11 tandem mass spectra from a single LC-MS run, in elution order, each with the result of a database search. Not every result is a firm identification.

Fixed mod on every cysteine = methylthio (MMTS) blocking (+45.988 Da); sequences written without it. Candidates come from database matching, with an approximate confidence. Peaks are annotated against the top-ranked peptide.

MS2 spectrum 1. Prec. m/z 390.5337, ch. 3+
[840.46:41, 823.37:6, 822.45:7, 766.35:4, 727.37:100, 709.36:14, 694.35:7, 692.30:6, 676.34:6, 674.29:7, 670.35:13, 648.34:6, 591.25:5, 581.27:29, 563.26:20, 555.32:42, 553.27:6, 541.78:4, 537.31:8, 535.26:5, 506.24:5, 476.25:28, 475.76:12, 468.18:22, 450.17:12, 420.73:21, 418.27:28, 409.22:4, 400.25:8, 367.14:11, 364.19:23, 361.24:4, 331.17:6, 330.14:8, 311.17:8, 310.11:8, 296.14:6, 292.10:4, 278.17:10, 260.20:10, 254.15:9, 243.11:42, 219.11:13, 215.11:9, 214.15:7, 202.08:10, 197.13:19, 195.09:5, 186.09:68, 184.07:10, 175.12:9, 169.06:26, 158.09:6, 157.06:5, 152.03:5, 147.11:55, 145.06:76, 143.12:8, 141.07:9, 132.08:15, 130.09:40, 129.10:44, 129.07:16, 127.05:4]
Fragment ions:
  727.37 y7
  145.06 b2
  186.09 internal GQ
  147.11 y1
  129.10 y1-H2O
  243.11 internal GGQ
  555.32 y5
  840.46 y8
  130.09 y1-NH3
  476.25 y9-NH3²⁺
  418.27 y4
  364.19 y7²⁺
  420.73 y8²⁺
  709.36 y7-H2O
  670.35 y6
  475.76 y9-H2O²⁺
  367.14 internal GDHG
  278.17 y5²⁺
  260.20 y2
  202.08 b3
  184.07 b3-H2O
  310.11 internal GDH
  400.25 y4-H2O
  537.31 y5-H2O
  330.14 b4
  822.45 y8-H2O
  296.14 internal HGT
  158.09 internal GQ-CO
  195.09 internal HG
  361.24 y3
  409.22 internal HGTI
  541.78 y11²⁺
  127.05 b2-H2O
Top candidate: SGGQIGDHGTIK
ID confidence: secure, 99%
Mass error: -3.7 ppm | Bond coverage: 11 of 11

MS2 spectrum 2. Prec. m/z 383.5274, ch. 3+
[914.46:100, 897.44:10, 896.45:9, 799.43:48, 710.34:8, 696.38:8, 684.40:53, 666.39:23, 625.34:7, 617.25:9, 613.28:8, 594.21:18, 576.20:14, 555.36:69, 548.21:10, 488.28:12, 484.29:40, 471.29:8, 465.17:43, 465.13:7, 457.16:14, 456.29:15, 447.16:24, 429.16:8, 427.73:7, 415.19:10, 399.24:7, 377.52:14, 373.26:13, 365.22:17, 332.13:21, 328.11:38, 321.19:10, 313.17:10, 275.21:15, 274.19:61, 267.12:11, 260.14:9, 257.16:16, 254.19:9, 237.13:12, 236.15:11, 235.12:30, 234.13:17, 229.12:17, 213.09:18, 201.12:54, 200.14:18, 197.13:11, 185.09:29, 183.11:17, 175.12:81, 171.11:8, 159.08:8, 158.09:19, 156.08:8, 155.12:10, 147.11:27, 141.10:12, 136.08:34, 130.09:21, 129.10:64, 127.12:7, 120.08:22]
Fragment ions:
  914.46 y8
  175.12 y1
  555.36 y5
  274.19 y2
  201.12 internal EV-CO
  684.40 y6
  799.43 y7
  465.17 b4
  328.11 internal PDD
  235.12 b2
  185.09 internal PD-CO
  447.16 b4-H2O
  666.39 y6-H2O
  332.13 b3-H2O
  158.09 y1-NH3
  594.21 b5
  213.09 internal PD
  183.11 internal VT[-18.0106]
  229.12 internal EV
  257.16 y2-NH3
  456.29 y4
  457.16 internal PDDE
  377.52 parent-H2O³⁺
  576.20 b5-H2O
  373.26 y3
  155.12 internal VT[-18.0106]-CO
  897.44 y8-H2O+i
  896.45 y8-H2O
Top candidate: HPDDEVT[-18.0106]VVR
ID confidence: probable, 90%
Mass error: -1.6 ppm | Bond coverage: 8 of 9 | Protein: LysM domain-containing protein (AXG93_4448s1050, A0A176VD03)

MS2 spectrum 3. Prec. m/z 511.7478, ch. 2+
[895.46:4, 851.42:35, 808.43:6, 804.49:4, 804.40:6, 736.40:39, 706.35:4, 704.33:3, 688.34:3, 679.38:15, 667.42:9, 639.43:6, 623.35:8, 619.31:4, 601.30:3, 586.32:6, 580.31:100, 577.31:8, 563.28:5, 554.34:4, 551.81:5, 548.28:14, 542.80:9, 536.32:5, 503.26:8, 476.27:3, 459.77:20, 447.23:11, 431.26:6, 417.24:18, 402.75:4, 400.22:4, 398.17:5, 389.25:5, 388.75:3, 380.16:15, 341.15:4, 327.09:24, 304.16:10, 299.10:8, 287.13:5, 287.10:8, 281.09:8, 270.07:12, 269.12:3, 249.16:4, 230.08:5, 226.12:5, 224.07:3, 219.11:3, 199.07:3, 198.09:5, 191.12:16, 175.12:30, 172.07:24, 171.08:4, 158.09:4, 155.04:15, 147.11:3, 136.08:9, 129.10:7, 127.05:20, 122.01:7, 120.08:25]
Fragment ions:
  580.31 y4
  736.40 y6
  851.42 y7
  175.12 y1
  327.09 b4-NH3
  172.07 b2
  417.24 y3
  679.38 y5
  155.04 b2-NH3
  270.07 b3-NH3
  304.16 y2
  136.08 imm Y
  287.10 b3
  230.08 internal ND
  287.13 y2-NH3
  563.28 y4-NH3
  158.09 y1-NH3
  400.22 y3-NH3
Top candidate: GNDGVYLER
ID confidence: secure, 99%
Mass error: -1.8 ppm | Bond coverage: 7 of 8 | Protein: Biotin carboxylase (AXG93_669s1170, A0A176W9Z8)

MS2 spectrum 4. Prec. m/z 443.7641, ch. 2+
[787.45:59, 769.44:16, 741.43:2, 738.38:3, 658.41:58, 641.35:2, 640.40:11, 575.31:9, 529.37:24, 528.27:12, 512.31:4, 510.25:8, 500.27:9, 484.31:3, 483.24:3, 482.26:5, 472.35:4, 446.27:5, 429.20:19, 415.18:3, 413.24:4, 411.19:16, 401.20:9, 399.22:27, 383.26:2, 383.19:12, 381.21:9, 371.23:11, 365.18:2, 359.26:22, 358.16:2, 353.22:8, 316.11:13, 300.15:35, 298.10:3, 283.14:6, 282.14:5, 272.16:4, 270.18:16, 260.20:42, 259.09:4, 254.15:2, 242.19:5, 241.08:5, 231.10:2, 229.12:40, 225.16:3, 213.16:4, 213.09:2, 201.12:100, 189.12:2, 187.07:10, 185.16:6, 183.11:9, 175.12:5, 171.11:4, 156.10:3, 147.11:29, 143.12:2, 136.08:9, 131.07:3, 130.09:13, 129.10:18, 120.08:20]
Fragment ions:
  201.12 a2
  787.45 y7
  658.41 y6
  260.20 y2
  229.12 b2
  300.15 internal EGL
  147.11 y1
  399.22 internal EGLV
  529.37 y5
  359.26 y3
  429.20 internal EEGL
  129.10 y1-H2O
  270.18 internal GLV
  769.44 y7-H2O
  316.11 internal EEG
  130.09 y1-NH3
  528.27 b5
  640.40 y6-H2O
  187.07 internal EG
  500.27 a5
  510.25 b5-H2O
  185.16 internal LV-CO
  282.14 internal EGL-H2O
  241.08 internal EE-H2O
  242.19 y2-H2O
  213.16 internal LV
  472.35 y4
  171.11 internal GL
  259.09 internal EE
  298.10 internal EEG-H2O
  415.18 b4
  358.16 b3
  231.10 internal EE-CO
  143.12 internal GL-CO
  383.26 internal GLVI
Top candidate: VEEGLVIK
ID confidence: secure, 99%
Mass error: -3.9 ppm | Bond coverage: 7 of 7 | Protein: Lipoyl-binding domain-containing protein (AXG93_2210s1080, A0A176VWN7)

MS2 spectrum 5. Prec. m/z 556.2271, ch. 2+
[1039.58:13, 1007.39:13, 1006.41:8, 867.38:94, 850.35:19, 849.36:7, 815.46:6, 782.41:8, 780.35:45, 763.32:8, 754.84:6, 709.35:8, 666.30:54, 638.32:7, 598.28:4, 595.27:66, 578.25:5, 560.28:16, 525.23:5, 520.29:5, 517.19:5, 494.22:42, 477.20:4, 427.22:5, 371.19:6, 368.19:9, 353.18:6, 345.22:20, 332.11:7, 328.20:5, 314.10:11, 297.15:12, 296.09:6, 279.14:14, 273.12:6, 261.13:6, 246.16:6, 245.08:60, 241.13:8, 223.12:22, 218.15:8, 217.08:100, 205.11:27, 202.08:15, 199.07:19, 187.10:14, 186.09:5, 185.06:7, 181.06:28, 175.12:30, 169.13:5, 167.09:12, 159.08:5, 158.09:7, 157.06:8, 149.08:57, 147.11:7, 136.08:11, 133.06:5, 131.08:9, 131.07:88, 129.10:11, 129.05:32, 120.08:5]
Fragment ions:
  217.08 a2
  867.38 y8
  595.27 y5
  245.08 b2
  666.30 y6
  780.35 y7
  494.22 y4
  175.12 y1
  345.22 y3
  850.35 y8-NH3
  202.08 internal SN
  314.10 b3-H2O
  763.32 y7-NH3
  332.11 b3
  158.09 y1-NH3
  849.36 y8-H2O
  273.12 internal SNA
  328.20 y3-NH3
  186.09 internal NA
  517.19 b5
  578.25 y5-NH3
  477.20 y4-NH3
Top candidate: DESNATCGLR
ID confidence: secure, 99%
Mass error: -3.4 ppm | Bond coverage: 7 of 9 | Protein: Fructose-bisphosphate aldolase (AXG93_4542s1060, A0A176W271)

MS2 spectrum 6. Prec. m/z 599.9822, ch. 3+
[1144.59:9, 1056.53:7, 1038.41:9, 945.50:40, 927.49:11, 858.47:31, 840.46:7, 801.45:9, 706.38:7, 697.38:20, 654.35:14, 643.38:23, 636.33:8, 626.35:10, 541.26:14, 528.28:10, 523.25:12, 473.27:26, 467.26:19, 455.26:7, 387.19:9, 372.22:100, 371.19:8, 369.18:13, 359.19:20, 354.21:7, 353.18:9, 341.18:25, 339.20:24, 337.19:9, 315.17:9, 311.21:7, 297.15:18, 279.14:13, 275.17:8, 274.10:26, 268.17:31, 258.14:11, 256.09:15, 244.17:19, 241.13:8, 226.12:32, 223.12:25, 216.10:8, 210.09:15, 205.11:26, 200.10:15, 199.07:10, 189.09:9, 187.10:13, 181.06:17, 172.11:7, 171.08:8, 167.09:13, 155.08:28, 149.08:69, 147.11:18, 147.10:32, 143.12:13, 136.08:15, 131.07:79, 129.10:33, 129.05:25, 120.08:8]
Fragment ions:
  372.22 y3
  945.50 y10
  129.10 y1-H2O
  226.12 internal PQ
  268.17 internal GLP
  858.47 y9
  155.08 internal PG
  473.27 y4
  274.10 b3
  339.20 internal PGLA
  643.38 y6
  697.38 y15-H2O²⁺
  359.19 a4
  467.26 internal PGLAQ
  147.11 y1
  256.09 b3-H2O
  200.10 internal AQ
  541.26 b6
  654.35 b7
  369.18 b4-H2O
  523.25 b6-H2O
  258.14 y2-NH3
  927.49 y10-H2O
  626.35 y6-NH3
  199.07 b2-H2O
  528.28 y11-H2O²⁺
  387.19 b4
  801.45 y8
  189.09 a2
  1144.59 y12
  216.10 internal QS
  275.17 y2
  636.33 b7-H2O
  840.46 y9-H2O
  354.21 y3-H2O
  455.26 y4-H2O
  172.11 internal AQ-CO
  706.38 y15²⁺
  1056.53 y11-NH3
Top candidate: ESGLPGLAQSGGTGLTPQK
ID confidence: secure, 99%
Mass error: -1.2 ppm | Bond coverage: 12 of 18 | Protein: Uncharacterized protein (AXG93_4324s1290, A0A176W1P3)

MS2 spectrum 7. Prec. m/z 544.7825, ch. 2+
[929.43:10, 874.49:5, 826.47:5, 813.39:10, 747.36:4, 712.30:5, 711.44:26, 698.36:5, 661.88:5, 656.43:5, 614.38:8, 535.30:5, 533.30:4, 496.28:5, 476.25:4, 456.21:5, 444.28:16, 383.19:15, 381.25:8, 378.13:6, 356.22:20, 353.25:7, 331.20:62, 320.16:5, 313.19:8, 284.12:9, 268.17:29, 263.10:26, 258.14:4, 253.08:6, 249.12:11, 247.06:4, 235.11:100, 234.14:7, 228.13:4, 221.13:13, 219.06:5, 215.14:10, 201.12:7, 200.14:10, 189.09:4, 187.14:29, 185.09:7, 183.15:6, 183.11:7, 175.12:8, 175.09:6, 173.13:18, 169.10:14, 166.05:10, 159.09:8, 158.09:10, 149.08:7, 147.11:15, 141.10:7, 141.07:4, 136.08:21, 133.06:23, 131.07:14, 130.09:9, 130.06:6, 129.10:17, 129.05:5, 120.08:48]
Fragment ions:
  235.11 a2
  331.20 y3
  120.08 imm F
  268.17 internal PAV
  711.44 y7
  263.10 b2
  356.22 y7²⁺
  129.10 y1-H2O
  444.28 y4
  147.11 y1
  383.19 internal DPAV
  169.10 internal PA
  130.09 y1-NH3
  284.12 internal DPA
  381.25 internal PAVI
  313.19 y3-H2O
  614.38 y6
  234.14 y2
  141.10 internal PA-CO
  185.09 internal PS
  378.13 b3
  826.47 y8
Top candidate: DFDPAVIPSK
ID confidence: secure, 99%
Mass error: -4.2 ppm | Bond coverage: 7 of 9

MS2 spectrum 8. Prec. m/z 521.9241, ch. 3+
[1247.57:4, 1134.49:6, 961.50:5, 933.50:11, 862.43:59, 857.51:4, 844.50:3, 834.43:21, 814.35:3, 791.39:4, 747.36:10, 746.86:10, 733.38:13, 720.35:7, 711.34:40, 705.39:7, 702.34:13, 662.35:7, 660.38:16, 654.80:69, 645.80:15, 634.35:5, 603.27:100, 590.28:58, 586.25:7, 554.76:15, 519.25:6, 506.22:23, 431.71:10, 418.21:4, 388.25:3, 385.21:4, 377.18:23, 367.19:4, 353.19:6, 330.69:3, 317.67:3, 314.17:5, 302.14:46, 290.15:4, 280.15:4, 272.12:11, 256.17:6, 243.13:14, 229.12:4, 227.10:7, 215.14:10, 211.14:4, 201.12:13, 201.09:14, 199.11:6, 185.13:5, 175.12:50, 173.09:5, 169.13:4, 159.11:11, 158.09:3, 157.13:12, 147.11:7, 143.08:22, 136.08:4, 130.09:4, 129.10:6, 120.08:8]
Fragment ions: -
Top candidate: unidentified

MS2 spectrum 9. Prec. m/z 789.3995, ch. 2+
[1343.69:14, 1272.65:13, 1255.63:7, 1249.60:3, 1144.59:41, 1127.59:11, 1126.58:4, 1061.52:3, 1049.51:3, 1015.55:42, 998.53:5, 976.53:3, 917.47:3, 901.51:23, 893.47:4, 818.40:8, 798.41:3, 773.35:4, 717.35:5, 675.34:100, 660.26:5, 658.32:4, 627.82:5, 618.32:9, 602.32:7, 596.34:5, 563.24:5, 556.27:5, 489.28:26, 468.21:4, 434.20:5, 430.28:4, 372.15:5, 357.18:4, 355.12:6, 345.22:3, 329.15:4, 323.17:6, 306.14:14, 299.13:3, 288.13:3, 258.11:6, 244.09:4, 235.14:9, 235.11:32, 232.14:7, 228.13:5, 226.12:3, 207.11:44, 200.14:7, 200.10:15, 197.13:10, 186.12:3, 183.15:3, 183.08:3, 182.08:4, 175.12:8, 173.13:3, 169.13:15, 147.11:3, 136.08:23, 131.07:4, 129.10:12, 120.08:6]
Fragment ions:
  675.34 y7
  207.11 a2
  1015.55 y10
  1144.59 y11
  235.11 b2
  489.28 y5
  901.51 y9
  200.10 internal AQ
  1343.69 y13
  306.14 b3
  1272.65 y12
  618.32 y6
  175.12 y1
  232.14 y2
  1255.63 y12-NH3
  200.14 internal NL-CO
  120.08 imm F
  258.11 internal QE
  228.13 internal NL
  660.26 b6-NH3
  372.15 internal QEN
  998.53 y10-NH3
  434.20 b4
  563.24 b5
  627.82 y12-H2O²⁺
  773.35 b7-NH3
  329.15 internal AQE
  1126.58 y11-H2O
  244.09 internal EN
  658.32 y7-NH3
  357.18 internal ENL
  345.22 y3
  288.13 b3-H2O
Top candidate: SFAQENLIGEGSLGR
ID confidence: secure, 99%
Mass error: -0.1 ppm | Bond coverage: 11 of 14

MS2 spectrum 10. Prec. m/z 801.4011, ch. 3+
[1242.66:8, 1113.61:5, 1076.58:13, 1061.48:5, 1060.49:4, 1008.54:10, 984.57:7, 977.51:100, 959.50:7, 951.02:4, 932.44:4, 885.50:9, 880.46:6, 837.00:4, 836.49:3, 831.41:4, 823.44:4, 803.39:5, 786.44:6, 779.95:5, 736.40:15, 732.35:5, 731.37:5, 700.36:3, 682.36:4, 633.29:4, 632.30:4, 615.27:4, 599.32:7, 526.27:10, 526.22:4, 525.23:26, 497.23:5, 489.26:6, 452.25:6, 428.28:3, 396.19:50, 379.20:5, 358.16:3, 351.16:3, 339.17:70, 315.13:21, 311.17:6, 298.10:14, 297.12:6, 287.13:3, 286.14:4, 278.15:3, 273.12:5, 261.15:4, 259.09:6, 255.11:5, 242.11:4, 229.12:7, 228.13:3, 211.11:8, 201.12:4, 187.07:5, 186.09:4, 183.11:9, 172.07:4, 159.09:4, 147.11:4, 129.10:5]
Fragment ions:
  885.50 b8
  1242.66 b11
  984.57 b9
  786.44 b7
  129.10 y1-H2O
  1113.61 b10
  1061.48 y10
  803.39 y8
  732.35 y7
  147.11 y1
  932.44 y9
  261.15 y3
  615.27 y6-H2O
  633.29 y6
  428.28 b4
Top candidate: KTVVTQEVVEEVEEAVQEN[+0.9840]GGK
ID confidence: favoured, 80%
Other contenders: KTVVTQEVVEEVEEAVQ[+0.9840]ENGGK, outside chance, 10%
Protein: Nucleolar protein 56 (AXG93_2415s1090, A0A176VUP9)

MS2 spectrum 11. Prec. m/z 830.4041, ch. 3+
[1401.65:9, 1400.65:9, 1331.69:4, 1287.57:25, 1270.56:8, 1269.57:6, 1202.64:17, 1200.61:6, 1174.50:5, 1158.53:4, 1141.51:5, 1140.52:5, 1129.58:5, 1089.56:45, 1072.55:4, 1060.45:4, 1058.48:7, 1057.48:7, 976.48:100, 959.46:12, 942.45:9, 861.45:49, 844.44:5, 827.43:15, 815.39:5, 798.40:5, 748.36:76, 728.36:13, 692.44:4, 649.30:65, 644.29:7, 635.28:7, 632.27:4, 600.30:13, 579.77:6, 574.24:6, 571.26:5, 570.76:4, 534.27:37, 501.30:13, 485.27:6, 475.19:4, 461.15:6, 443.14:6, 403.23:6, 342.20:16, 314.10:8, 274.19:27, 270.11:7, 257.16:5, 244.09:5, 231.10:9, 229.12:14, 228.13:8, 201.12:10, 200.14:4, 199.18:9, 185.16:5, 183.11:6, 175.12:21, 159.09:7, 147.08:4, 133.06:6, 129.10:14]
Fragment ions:
  976.48 y8
  748.36 y6
  649.30 y5
  861.45 y7
  1089.56 y9
  534.27 y4
  274.19 y2
  1287.57 b11
  175.12 y1
  1202.64 y10
  342.20 internal LLD
  827.43 b7
  229.12 internal LD
  728.36 b6
  600.30 b5
  201.12 internal LD-CO
  1401.65 b12+i
  1400.65 b12
  942.45 b8
  231.10 internal TE
  228.13 b2
  1270.56 b11-H2O+i
  635.28 b11-H2O²⁺
  1058.48 y18-H2O²⁺
  1057.48 b9
  644.29 b11²⁺
  579.77 b10²⁺
  403.23 y3
  461.15 internal DDTE
  485.27 b4
  1269.57 b11-H2O
  1141.51 b10-H2O+i
  1140.52 b10-H2O
  244.09 internal DQ
  257.16 y2-NH3
  571.26 b10-NH3²⁺
  475.19 internal VDME
  1158.53 b10
  1331.69 y11
  200.14 a2
  570.76 b10-H2O²⁺
  632.27 y5-NH3
Top candidate: LNKEDQVDDTELLDLVDMEVR
ID confidence: secure, 99%
Mass error: -3.9 ppm | Bond coverage: 18 of 20

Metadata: Material from Marchantia polymorpha was analysed. Protease used: trypsin. MS/MS on Orbitrap Exploris 480, fragmentation by HCD.